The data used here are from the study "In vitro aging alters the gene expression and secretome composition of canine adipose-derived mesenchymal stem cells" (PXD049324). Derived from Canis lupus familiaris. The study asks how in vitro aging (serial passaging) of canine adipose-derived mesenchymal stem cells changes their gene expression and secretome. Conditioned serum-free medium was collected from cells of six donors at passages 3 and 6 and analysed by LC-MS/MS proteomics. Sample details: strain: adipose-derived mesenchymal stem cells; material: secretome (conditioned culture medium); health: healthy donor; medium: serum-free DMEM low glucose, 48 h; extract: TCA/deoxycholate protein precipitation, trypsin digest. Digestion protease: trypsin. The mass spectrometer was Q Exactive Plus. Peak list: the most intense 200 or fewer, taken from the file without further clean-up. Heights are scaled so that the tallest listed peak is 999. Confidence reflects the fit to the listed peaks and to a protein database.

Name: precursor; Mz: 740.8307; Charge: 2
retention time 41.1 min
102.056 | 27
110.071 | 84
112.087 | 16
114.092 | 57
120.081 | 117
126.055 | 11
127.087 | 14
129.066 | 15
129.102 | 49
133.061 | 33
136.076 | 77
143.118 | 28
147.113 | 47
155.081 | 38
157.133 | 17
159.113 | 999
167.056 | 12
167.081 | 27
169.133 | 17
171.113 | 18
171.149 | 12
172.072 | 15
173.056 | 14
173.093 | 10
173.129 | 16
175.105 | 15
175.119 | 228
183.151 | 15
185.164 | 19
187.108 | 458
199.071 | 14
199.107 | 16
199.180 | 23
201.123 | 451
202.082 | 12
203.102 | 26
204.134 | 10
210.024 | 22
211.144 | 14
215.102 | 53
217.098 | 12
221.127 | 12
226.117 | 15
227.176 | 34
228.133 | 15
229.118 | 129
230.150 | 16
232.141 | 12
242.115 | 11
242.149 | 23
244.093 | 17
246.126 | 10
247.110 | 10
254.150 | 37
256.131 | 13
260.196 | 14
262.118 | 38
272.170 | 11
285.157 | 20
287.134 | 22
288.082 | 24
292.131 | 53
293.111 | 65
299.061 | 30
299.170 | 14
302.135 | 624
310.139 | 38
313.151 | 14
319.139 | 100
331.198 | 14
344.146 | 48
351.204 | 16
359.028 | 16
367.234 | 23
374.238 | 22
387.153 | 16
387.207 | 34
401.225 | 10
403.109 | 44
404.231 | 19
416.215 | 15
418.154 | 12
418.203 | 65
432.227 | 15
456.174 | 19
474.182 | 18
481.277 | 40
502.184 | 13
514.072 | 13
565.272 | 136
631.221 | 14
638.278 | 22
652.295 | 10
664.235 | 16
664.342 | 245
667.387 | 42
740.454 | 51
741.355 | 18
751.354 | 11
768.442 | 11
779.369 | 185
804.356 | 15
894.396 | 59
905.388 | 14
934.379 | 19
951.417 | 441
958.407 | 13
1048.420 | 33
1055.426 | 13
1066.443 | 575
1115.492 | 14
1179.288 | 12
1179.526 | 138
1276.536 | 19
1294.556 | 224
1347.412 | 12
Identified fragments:
mz,ion
102.056,Imm-E
112.087,Imm-R-NH3
120.081,Imm-F
159.113,a2+
173.056,int DG
175.119,y1+
187.108,b2+
201.123,int DI-CO
215.102,int VD
229.118,int DI
244.093,int NE
262.118,int FN
287.134,y2-NH3+
288.082,int DGD
302.135,b3+
344.146,int DID
387.153,int GDDV
403.109,int DGDD
418.203,y3+
565.272,y4+
664.342,y5+
779.369,y6+
894.396,y7+
951.417,y8+
1066.443,y9+
1179.526,y10+
1276.536,y11-H2O+
1294.556,y11+
First choice: SVDIDGDDVFNER
Conf.: confident
Lower-ranked matches: none found
Elemental formula: C61H93N17O26 | Cleavages seen: 10 of 12 | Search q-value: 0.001 | Species: Canis lupus | Measured neutral mass: 1479.647 Da | Specificity: one end was not made by the enzyme | Order not fixed by the main ion series: S1-V2, N11-E12